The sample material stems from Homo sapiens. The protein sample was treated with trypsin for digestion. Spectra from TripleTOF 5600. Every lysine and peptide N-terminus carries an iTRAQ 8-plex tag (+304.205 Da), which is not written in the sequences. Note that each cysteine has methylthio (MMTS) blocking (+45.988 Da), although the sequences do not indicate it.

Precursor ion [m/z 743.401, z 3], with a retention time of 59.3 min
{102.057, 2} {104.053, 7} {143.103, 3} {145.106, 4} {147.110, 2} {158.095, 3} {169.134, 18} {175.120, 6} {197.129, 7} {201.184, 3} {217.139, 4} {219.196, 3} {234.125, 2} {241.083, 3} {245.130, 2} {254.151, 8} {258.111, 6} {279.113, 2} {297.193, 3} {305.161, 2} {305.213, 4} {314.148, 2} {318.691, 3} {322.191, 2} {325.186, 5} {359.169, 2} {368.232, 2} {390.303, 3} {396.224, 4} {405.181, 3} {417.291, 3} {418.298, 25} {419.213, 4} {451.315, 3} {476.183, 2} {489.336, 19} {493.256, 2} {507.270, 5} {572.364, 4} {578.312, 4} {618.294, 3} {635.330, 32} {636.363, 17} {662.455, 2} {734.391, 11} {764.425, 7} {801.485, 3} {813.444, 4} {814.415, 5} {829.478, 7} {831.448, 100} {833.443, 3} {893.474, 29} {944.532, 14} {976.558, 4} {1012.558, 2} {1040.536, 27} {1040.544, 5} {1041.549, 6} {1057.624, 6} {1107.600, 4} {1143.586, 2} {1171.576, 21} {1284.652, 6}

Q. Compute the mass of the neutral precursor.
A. Evaluating 3 × (m/z − 1.00728) gives 2227.181 Da.

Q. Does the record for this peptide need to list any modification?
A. Yes, it has oxidation on M3.

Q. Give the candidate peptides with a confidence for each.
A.
* LAM(ox)QEFMILPVGAANFR (firm)

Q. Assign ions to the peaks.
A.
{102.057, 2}[imm E] {104.053, 7}[imm M] {143.103, 3}[?] {145.106, 4}[?] {147.110, 2}[?] {158.095, 3}[y1-NH3] {169.134, 18}[int(PV-CO)] {175.120, 6}[y1] {197.129, 7}[int(PV)] {201.184, 3}[?] {217.139, 4}[?] {219.196, 3}[?] {234.125, 2}[?] {241.083, 3}[?] {245.130, 2}[?] {254.151, 8}[int(PVG)] {258.111, 6}[int(QE)] {279.113, 2}[?] {297.193, 3}[?] {305.161, 2}[y2-NH3] {305.213, 4}[tag ion] {314.148, 2}[int(GAAN)] {318.691, 3}[?] {322.191, 2}[y2] {325.186, 5}[int(PVGA)] {359.169, 2}[?] {368.232, 2}[?] {390.303, 3}[a1] {396.224, 4}[int(PVGAA)] {405.181, 3}[int(QEF)] {417.291, 3}[?] {418.298, 25}[b1] {419.213, 4}[?] {451.315, 3}[?] {476.183, 2}[int(AM(ox)QE)] {489.336, 19}[b2] {493.256, 2}[?] {507.270, 5}[y4] {572.364, 4}[?] {578.312, 4}[y5] {618.294, 3}[y6-NH3] {635.330, 32}[y6] {636.363, 17}[b3] {662.455, 2}[?] {734.391, 11}[y7] {764.425, 7}[b4] {801.485, 3}[?] {813.444, 4}[?] {814.415, 5}[y8-NH3] {829.478, 7}[b5-CH4SO] {831.448, 100}[y8] {833.443, 3}[?] {893.474, 29}[b5] {944.532, 14}[y9] {976.558, 4}[?] {1012.558, 2}[?] {1040.536, 27}[b6] {1040.544, 5}[?] {1041.549, 6}[b6 iso1] {1057.624, 6}[y10] {1107.600, 4}[?] {1143.586, 2}[a7] {1171.576, 21}[b7] {1284.652, 6}[b8]

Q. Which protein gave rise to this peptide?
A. Alpha-enolase (ENO1, P06733), residues 163 to 179.

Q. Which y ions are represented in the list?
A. y1, y2, y4, y5, y6, y7, y8, y9 and y10.

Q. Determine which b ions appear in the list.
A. b1, b2, b3, b4, b5, b6, b7 and b8.

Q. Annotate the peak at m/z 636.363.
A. m/z 636.363 is labelled b3, which refers to the first 3 residues (LAM), charge 1+.